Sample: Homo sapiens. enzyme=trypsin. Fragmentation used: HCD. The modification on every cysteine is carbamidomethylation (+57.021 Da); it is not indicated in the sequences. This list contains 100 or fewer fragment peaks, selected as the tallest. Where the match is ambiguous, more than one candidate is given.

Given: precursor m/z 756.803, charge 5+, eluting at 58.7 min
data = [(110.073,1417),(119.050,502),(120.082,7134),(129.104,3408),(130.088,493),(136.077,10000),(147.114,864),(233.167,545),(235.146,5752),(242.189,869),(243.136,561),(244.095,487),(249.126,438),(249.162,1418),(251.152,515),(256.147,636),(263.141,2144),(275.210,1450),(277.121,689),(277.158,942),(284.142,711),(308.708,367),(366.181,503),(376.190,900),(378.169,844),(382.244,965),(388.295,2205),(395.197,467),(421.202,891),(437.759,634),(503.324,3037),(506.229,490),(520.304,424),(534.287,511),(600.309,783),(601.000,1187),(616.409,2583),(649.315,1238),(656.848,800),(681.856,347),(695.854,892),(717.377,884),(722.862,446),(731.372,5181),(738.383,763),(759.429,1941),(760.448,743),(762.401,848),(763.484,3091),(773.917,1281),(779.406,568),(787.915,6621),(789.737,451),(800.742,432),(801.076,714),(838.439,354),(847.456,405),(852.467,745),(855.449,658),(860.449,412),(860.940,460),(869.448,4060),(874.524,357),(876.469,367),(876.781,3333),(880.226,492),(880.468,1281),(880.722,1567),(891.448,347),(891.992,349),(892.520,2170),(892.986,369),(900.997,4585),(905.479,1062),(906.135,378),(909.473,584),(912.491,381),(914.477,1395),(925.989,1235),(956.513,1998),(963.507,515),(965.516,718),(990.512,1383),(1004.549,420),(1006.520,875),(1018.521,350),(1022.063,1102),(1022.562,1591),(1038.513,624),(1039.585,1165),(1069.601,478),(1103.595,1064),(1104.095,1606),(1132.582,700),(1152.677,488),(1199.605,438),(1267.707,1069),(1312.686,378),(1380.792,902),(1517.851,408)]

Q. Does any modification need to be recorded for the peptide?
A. No.

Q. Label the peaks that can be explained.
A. 147.114 y(1) +K | 275.210 y(2) +K | 388.295 y(3) +L | 503.324 y(4) +D | 616.409 y(5) +L | 308.708 y(5)²⁺ | 763.484 y(6) +F | 382.244 y(6)²⁺ | 892.520 y(7) +E | 1039.585 y(8) +F | 520.304 y(8)²⁺ | 1152.677 y(9) +I | 1267.707 y(10) +D | 1380.792 y(11) +L | 1517.851 y(12) +H | 759.429 y(12)²⁺ | 852.467 y(13)²⁺ +W | 900.997 y(14)²⁺ +P | 601.000 y(14)³⁺ | 965.516 y(15)²⁺ +E | 1022.063 y(16)²⁺ +L | 1103.595 y(17)²⁺ +Y | 263.141 b(2) +YV | 378.169 b(3) +D | 506.229 b(4) +Q | 1018.521 b(9) | 695.854 b(13)²⁺ | 731.372 b(14)²⁺ +A | 787.915 b(15)²⁺ +I | 869.448 b(16)²⁺ +Y | 925.989 b(17)²⁺ +L | 990.512 b(18)²⁺ +E | 800.742 b(21)³⁺ +PWH | 838.439 b(22)³⁺ +L | 876.781 b(23)³⁺ +D | 914.477 b(24)³⁺ +I | 963.507 b(25)³⁺ +F | 1006.520 b(26)³⁺ +E | 129.104 y(1)-H2O | 130.088 y(1)-NH3 | 437.759 y(7)-H2O²⁺ | 1022.562 y(8)-NH3 | 891.992 y(14)-H2O²⁺ | 956.513 y(15)-H2O²⁺ | 722.862 b(14)-NH3²⁺ | 779.406 b(15)-NH3²⁺ | 860.449 b(16)-H2O²⁺ | 860.940 b(16)-NH3²⁺ | 235.146 a(2) | 242.189 internal-LK | 243.136 internal-LE | 244.095 internal-DQ | 249.126 internal-FE-CO | 249.162 internal-IY-CO | 251.152 internal-HL | 256.147 internal-PW-CO | 277.121 internal-FE | 277.158 internal-IY | 284.142 internal-PW | 366.181 internal-HLD | 376.190 internal-DIF | 421.202 internal-PWH | 534.287 internal-PWHL | 649.315 internal-PWHLD | 762.401 internal-PWHLDI | 110.073 imm(H) | 120.082 imm(F) | 136.077 imm(Y) | 801.076 b(21)³⁺ 13C | 1104.095 y(17)²⁺ 13C

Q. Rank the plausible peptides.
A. YVDQGGNKRPGAFAIYLEPWHLDIFEFLDLKK - 0.99

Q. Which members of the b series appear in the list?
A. b2, b3, b4, b9, b13, b14, b15, b16, b17, b18, b21, b22, b23, b24, b25 and b26.

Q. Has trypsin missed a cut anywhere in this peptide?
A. 2, namely after K8 and K31.